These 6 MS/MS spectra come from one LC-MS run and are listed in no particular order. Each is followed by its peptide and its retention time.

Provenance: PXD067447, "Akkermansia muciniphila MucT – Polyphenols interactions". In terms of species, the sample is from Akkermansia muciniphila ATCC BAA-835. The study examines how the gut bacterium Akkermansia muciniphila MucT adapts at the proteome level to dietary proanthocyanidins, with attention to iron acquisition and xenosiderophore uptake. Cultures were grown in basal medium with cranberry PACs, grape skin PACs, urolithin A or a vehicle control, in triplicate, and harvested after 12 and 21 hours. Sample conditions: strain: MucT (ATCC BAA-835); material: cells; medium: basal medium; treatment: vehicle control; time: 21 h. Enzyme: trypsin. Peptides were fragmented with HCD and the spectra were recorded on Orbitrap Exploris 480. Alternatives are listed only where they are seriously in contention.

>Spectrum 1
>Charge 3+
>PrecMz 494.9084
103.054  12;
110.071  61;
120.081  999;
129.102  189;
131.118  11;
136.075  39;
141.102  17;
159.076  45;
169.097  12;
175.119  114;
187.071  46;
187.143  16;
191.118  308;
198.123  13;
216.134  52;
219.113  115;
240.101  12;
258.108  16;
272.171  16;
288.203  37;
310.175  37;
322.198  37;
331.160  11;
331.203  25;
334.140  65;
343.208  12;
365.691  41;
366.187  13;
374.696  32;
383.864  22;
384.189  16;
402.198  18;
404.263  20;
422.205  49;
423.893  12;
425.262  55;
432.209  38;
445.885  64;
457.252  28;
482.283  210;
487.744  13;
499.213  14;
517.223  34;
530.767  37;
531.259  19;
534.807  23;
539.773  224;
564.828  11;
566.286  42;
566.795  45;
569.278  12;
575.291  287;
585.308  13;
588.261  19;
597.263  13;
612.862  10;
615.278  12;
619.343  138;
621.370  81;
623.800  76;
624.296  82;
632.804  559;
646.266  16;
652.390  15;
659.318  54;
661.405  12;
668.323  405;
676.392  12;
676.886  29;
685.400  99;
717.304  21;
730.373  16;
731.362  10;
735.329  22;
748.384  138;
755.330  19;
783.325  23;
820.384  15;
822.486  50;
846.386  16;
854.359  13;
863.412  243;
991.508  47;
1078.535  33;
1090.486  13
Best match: FADASKDEHGHLR, 99%
Interpreted peaks: 110.071 immonium H, 120.081 immonium F, 159.076 internal AS, 175.119 y1, 187.071 internal AD, 191.118 a2, 198.123 internal SK-H2O, 216.134 internal SK, 219.113 b2, 258.108 internal ADA, 288.203 y2, 310.175 y5++, 331.160 internal SKD, 334.140 b3, 365.691 y6-H2O++, 374.696 y6++, 383.864 y10+++, 402.198 internal DASK, 422.205 y11+++, 425.262 y3, 432.209 y7++, 445.885 y12+++, 482.283 y4, 487.744 y8-NH3++, 530.767 y9-H2O++, 531.259 y9-NH3++, 539.773 y9++, 566.286 y10-H2O++, 575.291 y10++, 619.343 y5, 623.800 y11-H2O++, 624.296 y11-NH3++, 632.804 y11++, 659.318 y12-H2O++, 668.323 y12++, 730.373 y6-H2O, 731.362 y6-NH3, 735.329 b7, 748.384 y6, 846.386 y7-NH3, 863.412 y7, 991.508 y8, 1078.535 y9
Recorded at 12.0 min

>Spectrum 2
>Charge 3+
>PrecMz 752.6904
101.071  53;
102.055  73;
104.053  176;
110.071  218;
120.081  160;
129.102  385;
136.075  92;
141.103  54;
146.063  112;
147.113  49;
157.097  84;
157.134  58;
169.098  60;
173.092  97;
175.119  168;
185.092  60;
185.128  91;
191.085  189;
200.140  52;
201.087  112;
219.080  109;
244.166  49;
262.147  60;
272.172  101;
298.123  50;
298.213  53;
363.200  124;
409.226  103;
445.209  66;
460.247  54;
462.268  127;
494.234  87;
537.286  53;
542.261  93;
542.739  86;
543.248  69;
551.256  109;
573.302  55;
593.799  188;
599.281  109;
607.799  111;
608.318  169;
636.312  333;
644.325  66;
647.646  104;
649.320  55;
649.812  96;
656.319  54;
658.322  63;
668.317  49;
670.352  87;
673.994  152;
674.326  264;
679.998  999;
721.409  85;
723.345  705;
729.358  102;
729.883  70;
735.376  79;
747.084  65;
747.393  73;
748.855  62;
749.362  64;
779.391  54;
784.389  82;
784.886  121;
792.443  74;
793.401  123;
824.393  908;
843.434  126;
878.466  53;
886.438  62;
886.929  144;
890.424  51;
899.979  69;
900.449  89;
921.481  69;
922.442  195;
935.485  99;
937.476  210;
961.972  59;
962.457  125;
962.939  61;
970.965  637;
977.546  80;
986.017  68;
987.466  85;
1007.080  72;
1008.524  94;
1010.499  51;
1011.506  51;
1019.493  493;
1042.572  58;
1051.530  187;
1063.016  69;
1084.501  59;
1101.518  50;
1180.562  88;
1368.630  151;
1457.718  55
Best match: MSPPAFEKGMENLTSC[Propionamide]VTSR, 90%
Interpreted peaks: 102.055 immonium E, 104.053 immonium M, 120.081 immonium F, 141.103 internal PA-CO, 157.097 internal SP-CO, 169.098 internal PA, 175.119 y1, 185.092 internal SP, 191.085 a2, 219.080 b2, 262.147 y2, 298.123 b3-H2O, 363.200 y3, 445.209 internal PAFE, 462.268 y4, 542.261 internal PPAFE, 573.302 internal PAFEK, 636.312 y5, 647.646 y17+++, 670.352 internal PPAFEK, 679.998 y18+++, 723.345 y6, 748.855 y13++, 749.362 y13++ iso1, 824.393 y7, 886.929 y15++, 922.442 y16++, 937.476 y8, 961.972 y17-H2O++, 962.457 y17-NH3++, 970.965 y17++, 1010.499 y18-H2O++, 1019.493 y18++, 1051.530 y9, 1063.016 y19++, 1180.562 y10, 1368.630 y12
Recorded at 33.3 min

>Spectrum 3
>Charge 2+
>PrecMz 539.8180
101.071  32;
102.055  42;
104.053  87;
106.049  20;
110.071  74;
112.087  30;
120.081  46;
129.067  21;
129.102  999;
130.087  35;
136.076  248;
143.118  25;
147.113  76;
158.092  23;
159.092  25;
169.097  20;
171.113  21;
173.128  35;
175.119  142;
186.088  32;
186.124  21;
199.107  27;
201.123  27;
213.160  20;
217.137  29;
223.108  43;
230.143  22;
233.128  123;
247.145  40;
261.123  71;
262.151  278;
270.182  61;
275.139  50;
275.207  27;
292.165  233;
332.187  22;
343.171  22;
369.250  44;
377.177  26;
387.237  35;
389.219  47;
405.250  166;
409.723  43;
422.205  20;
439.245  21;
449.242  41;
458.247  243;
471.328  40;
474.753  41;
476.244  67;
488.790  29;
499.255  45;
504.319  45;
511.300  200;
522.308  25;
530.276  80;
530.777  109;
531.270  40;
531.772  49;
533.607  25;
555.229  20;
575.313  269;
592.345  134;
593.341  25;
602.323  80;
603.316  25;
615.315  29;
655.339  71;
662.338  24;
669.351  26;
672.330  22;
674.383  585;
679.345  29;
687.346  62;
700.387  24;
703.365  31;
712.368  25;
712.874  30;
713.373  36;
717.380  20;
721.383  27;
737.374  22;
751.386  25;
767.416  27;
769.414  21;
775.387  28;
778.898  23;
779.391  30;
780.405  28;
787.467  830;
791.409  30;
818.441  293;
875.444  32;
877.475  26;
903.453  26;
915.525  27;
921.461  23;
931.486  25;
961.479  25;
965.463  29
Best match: YKIVVVDSR, 99%
Interpreted peaks: 112.087 immonium R-NH3, 136.076 immonium Y, 158.092 y1-NH3, 175.119 y1, 262.151 y2, 275.139 b2-NH3, 292.165 b2, 377.177 y3, 387.237 b3-H2O, 405.250 b3, 476.244 y4, 504.319 b4, 575.313 y5, 674.383 y6, 787.467 y7
Recorded at 17.2 min

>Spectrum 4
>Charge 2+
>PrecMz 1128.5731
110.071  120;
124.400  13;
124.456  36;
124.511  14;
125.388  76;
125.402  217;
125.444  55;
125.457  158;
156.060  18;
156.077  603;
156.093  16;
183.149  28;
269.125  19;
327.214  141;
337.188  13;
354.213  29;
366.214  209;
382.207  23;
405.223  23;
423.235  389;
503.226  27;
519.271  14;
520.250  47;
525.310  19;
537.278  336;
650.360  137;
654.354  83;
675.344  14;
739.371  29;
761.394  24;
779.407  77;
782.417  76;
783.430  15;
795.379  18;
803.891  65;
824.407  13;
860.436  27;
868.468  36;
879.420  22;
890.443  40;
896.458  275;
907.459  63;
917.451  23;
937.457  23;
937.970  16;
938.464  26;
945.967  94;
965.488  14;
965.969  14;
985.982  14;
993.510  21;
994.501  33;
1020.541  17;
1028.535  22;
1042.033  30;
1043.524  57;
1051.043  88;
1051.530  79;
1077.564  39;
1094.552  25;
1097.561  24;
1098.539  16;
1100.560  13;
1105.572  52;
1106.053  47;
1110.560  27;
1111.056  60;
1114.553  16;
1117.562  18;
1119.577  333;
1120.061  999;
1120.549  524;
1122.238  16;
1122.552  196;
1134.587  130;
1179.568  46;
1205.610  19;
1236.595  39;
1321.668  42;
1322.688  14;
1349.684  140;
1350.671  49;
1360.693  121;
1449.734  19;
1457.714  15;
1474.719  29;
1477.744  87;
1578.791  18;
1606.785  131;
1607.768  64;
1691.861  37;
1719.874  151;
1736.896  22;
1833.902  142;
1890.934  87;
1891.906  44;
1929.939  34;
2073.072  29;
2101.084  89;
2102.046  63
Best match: AVRPTEQNPEGGIQEINGPIH, 99%
Interpreted peaks: 110.071 immonium H, 156.077 y1, 269.125 internal NGP, 327.214 b3, 366.214 y3, 382.207 internal INGP, 405.223 y4-H2O, 423.235 y4, 520.250 y5-NH3, 525.310 b5, 537.278 y5, 650.360 y6, 654.354 b6, 675.344 b13++, 739.371 b14++, 761.394 y7-H2O, 779.407 y7, 782.417 b7, 795.379 b15-NH3++, 803.891 b15++, 860.436 b16++, 868.468 a8, 879.420 b8-NH3, 890.443 y8-NH3, 896.458 b8, 907.459 y8, 917.451 b17++, 937.457 b18-NH3++, 945.967 b18++, 985.982 b19-NH3++, 993.510 b9, 994.501 b19++, 1020.541 y9, 1042.033 b20-H2O++, 1043.524 y19++, 1051.043 b20++, 1077.564 y10, 1094.552 a10, 1117.562 y11-NH3, 1119.577 precursor-H2O++, 1120.061 precursor-NH3++, 1122.552 b10, 1134.587 y11, 1179.568 b11, 1236.595 b12, 1349.684 b13, 1360.693 y13, 1449.734 a14, 1457.714 y14-NH3, 1474.719 y14, 1477.744 b14, 1578.791 a15, 1606.785 b15, 1691.861 a16, 1719.874 b16, 1833.902 b17, 1890.934 b18, 1929.939 y18, 2073.072 a20, 2101.084 b20
Recorded at 22.4 min

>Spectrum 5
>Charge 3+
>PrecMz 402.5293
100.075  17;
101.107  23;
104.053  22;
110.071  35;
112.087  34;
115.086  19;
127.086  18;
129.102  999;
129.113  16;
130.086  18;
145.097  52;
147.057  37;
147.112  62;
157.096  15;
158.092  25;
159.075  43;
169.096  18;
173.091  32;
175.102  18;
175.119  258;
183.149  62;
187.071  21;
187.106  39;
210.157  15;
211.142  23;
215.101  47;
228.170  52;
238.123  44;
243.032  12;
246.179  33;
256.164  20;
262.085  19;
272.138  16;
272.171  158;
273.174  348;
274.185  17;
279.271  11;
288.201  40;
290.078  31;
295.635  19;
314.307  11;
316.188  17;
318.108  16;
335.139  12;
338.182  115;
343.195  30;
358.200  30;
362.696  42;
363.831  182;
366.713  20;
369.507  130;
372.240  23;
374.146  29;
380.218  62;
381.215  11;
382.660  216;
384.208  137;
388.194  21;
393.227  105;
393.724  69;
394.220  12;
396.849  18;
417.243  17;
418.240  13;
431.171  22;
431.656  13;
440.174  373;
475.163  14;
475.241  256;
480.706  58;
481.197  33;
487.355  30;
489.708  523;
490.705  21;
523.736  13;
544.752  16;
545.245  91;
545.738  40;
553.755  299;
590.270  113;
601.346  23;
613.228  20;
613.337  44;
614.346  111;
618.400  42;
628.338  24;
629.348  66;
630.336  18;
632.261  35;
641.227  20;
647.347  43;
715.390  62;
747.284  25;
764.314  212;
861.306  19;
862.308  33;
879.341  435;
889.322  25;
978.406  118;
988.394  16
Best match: VKVDC[Propionamide]DHYR, 90%
Interpreted peaks: 101.107 immonium K, 110.071 immonium H, 112.087 immonium R-NH3, 129.113 immonium R, 158.092 y1-NH3, 175.119 y1, 187.106 internal VD-CO, 210.157 b2-H2O, 211.142 b2-NH3, 215.101 internal VD, 228.170 b2, 238.123 y3++, 262.085 internal DC[Propionamide]-CO, 290.078 internal DC[Propionamide], 295.635 y4++, 338.182 y2, 343.195 internal KVD, 369.507 y8+++, 374.146 y5-NH3++, 382.660 y5++, 396.849 precursor-NH3+++, 431.171 y6-H2O++, 440.174 y6++, 475.241 y3, 480.706 y7-H2O++, 481.197 y7-NH3++, 489.708 y7++, 544.752 y8-H2O++, 545.245 y8-NH3++, 553.755 y8++, 590.270 y4, 747.284 y5-NH3, 764.314 y5, 862.308 y6-NH3, 879.341 y6, 978.406 y7
Recorded at 8.9 min

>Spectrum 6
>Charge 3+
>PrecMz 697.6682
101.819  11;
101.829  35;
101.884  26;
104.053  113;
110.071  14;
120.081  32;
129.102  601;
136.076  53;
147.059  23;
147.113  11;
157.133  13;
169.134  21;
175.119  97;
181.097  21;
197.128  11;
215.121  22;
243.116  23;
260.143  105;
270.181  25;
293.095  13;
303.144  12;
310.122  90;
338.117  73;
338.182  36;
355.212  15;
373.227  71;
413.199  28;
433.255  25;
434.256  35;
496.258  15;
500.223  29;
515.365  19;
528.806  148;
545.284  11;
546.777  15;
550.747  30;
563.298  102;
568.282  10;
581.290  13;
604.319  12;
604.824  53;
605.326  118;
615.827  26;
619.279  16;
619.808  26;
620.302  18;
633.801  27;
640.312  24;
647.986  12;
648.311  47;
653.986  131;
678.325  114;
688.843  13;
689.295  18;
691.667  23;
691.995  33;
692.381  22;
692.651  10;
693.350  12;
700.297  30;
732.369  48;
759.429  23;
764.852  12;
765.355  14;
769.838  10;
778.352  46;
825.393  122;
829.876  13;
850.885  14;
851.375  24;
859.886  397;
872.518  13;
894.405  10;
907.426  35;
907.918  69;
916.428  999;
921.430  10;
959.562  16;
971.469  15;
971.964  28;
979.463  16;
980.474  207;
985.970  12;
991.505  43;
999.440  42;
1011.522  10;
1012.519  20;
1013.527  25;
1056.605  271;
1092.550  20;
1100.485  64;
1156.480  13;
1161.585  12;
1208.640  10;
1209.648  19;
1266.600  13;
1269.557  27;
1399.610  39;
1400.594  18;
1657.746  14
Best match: MKIYRPSDTC[Propionamide]FDEMKR, 90%
Interpreted peaks: 104.053 immonium M, 120.081 immonium F, 136.076 immonium Y, 175.119 y1, 243.116 b2-NH3, 260.143 b2, 338.182 b5-NH3++, 355.212 b3-H2O, 373.227 b3, 413.199 y6++, 433.255 internal IYR, 434.256 y3, 496.258 b8++, 500.223 y7++, 545.284 y4-H2O, 546.777 b9++, 550.747 y8++, 563.298 y4, 633.801 b10++, 653.986 y15+++, 678.325 y5, 691.667 precursor-H2O+++, 691.995 precursor-NH3+++, 700.297 y11++, 764.852 b12++, 765.355 b12++ iso1, 769.838 y12-NH3++, 778.352 y12++, 825.393 y6, 850.885 y13-H2O++, 851.375 y13-NH3++, 859.886 y13++, 907.426 y14-H2O++, 907.918 y14-NH3++, 916.428 y14++, 971.469 y15-H2O++, 971.964 y15-NH3++, 980.474 y15++, 991.505 b8, 999.440 y7, 1092.550 b9, 1100.485 y8, 1266.600 b10, 1399.610 y11, 1657.746 b13
Recorded at 20.6 min